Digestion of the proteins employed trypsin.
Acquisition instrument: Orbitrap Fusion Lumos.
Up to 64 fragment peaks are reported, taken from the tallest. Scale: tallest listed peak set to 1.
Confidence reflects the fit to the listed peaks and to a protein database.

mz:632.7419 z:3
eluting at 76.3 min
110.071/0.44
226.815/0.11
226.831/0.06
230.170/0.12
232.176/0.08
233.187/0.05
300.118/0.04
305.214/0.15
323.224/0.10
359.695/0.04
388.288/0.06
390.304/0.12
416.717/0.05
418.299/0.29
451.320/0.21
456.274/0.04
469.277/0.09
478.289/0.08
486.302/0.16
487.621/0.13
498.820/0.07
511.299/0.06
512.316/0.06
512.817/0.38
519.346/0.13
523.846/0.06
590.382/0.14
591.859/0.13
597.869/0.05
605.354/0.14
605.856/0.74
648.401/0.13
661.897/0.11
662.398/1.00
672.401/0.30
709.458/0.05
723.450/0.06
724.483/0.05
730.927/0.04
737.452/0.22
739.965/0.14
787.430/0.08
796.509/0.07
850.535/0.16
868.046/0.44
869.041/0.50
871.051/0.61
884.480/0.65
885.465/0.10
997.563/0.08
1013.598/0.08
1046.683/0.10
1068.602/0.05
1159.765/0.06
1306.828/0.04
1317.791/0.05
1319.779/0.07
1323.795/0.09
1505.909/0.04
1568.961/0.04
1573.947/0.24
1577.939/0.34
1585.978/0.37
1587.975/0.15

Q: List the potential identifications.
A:
- (tmtpro)-ITAFIYK(tmtpro)K(tmtpro), 0.99

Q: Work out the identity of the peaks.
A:
mz,ion
305.214,whole tag
390.304,a1
418.299,b1
451.320,y1
519.346,b2
523.846,y3²⁺
590.382,b3
709.458,a4
723.450,b7²⁺
737.452,b4
739.965,y7²⁺
850.535,b5
1013.598,b6
1046.683,y3
1159.765,y4
1306.828,y5

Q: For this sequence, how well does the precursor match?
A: The calculated m/z comes out at 632.7428, for an error of -1.4 ppm.